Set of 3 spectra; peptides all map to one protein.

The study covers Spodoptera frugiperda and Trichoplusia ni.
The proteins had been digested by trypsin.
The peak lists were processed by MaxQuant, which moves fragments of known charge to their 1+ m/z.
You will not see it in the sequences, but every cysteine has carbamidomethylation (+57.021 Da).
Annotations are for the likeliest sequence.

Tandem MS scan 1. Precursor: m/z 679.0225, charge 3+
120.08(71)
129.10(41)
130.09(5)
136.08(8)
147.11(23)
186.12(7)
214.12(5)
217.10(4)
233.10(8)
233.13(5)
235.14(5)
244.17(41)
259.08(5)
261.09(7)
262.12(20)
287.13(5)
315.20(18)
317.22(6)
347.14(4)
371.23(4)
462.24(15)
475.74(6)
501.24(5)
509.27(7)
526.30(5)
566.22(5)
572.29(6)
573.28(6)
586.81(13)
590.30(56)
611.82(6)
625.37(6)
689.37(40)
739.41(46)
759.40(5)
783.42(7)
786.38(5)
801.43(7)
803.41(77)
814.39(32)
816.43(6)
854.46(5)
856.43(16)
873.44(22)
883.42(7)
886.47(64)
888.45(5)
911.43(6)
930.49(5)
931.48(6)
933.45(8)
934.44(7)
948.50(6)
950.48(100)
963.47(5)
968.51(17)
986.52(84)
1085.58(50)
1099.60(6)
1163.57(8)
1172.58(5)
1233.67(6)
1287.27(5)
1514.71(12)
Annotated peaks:
m/z 120.08: F immonium
m/z 129.10: y1-18
m/z 130.09: y1-17
m/z 147.11: y1
m/z 186.12: int(NV-28)
m/z 214.12: int(NV)
m/z 244.17: y2
m/z 262.12: int(FN)
m/z 315.20: y3
m/z 347.14: int(QM[Oxidation]A)
m/z 371.23: b3
m/z 462.24: y4
m/z 475.74: y8(2+)
m/z 526.30: y5-64
m/z 573.28: y5-17
m/z 590.30: y5
m/z 625.37: y6-64
m/z 689.37: y6
m/z 739.41: y7-64
m/z 783.42: b7-18
m/z 786.38: y7-17
m/z 801.43: b7
m/z 803.41: y7
m/z 854.46: b8-18
m/z 886.47: y8-64
m/z 888.45: y17-18(2+)
m/z 933.45: y8-17
m/z 950.48: y8
m/z 968.51: b10-18
m/z 986.52: b10
m/z 1085.58: b11
m/z 1163.57: y11
Match: IKETIDTAGGVFNVQM[Oxidation]APK 99%

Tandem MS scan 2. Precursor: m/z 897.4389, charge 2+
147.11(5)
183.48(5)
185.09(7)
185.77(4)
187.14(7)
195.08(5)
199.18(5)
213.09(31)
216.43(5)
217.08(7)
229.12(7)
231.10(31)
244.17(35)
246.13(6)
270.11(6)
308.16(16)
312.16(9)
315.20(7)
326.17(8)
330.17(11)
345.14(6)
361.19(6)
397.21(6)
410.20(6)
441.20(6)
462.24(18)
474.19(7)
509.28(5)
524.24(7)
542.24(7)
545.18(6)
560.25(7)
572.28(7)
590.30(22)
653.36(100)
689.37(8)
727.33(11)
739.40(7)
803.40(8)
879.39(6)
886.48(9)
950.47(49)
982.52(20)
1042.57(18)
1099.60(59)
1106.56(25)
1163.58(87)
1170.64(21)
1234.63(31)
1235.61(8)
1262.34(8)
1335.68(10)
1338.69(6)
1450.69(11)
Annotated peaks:
m/z 147.11: y1
m/z 213.09: b2-18
m/z 217.08: int(DT)
m/z 229.12: int(ID)
m/z 231.10: b2
m/z 244.17: y2
m/z 312.16: int(TID-18)
m/z 315.20: y3
m/z 326.17: b3-18
m/z 330.17: int(TID)
m/z 345.14: int(DTAG)
m/z 361.19: int(VFN)
m/z 441.20: b4-18
m/z 462.24: y4
m/z 542.24: b5-18
m/z 560.25: b5
m/z 590.30: y5
m/z 689.37: y6
m/z 727.33: b8-18
m/z 803.40: y7
m/z 886.48: y8-64
m/z 950.47: y8
m/z 1042.57: y10-64
m/z 1099.60: y11-64
m/z 1106.56: y10
m/z 1163.58: y11
m/z 1170.64: y12-64
m/z 1234.63: y12
m/z 1335.68: y13
m/z 1450.69: y14
Match: ETIDTAGGVFNVQM[Oxidation]APK 99%

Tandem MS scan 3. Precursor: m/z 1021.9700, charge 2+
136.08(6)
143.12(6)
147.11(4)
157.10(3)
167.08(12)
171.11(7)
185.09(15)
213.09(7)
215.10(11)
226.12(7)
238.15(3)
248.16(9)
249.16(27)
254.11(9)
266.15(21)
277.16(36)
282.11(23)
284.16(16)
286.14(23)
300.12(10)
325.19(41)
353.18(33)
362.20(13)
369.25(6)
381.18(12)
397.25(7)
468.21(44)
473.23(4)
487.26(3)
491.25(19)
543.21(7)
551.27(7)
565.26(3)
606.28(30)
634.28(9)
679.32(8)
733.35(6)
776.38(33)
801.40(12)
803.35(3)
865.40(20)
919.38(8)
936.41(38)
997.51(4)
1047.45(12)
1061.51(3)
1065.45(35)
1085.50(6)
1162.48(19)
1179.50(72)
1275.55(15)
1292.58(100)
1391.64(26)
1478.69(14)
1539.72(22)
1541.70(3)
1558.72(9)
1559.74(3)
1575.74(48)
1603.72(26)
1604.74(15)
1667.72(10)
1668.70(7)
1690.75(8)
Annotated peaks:
m/z 143.12: int(AV-28)
m/z 147.11: y1
m/z 157.10: int(PS-28)
m/z 167.08: int(PS-18)
m/z 171.11: int(AV)
m/z 185.09: int(PS)
m/z 213.09: int(DP)
m/z 215.10: int(VD)
m/z 226.12: a3
m/z 248.16: y2
m/z 254.11: b3
m/z 266.15: int(PSV-18)
m/z 282.11: int(DPS-18)
m/z 284.16: int(PSV)
m/z 286.14: int(AVD)
m/z 300.12: int(DPS)
m/z 325.19: a4
m/z 353.18: b4
m/z 362.20: y3
m/z 397.25: int(PSVL)
m/z 468.21: b5
m/z 473.23: y4-18
m/z 491.25: y4
m/z 565.26: b6
m/z 606.28: y5
m/z 634.28: b7-18
m/z 733.35: b8-18
m/z 776.38: y7
m/z 919.38: y8-17
m/z 936.41: y8
m/z 1047.45: y9-18
m/z 1065.45: y9
m/z 1162.48: y10-17
m/z 1179.50: y10
m/z 1275.55: y11-17
m/z 1292.58: y11
m/z 1391.64: y12
m/z 1478.69: y13
m/z 1558.72: y14-17
m/z 1575.74: y14
m/z 1690.75: y15
Match: [Gln->pyro-Glu]-QAAVDPSVLNECGLDENTK 99%

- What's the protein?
  Eukaryotic translation initiation factor 2 subunit 1 (LOC113494236, A0A7E5VJ08, Trichoplusia ni).

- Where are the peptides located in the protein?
  QAAVDPSVLNECGLDENTK (153-171), IKETIDTAGGVFNVQMAPK (256-274), ETIDTAGGVFNVQMAPK (258-274).

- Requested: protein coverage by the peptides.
  38 of 331 amino acid residues (11%).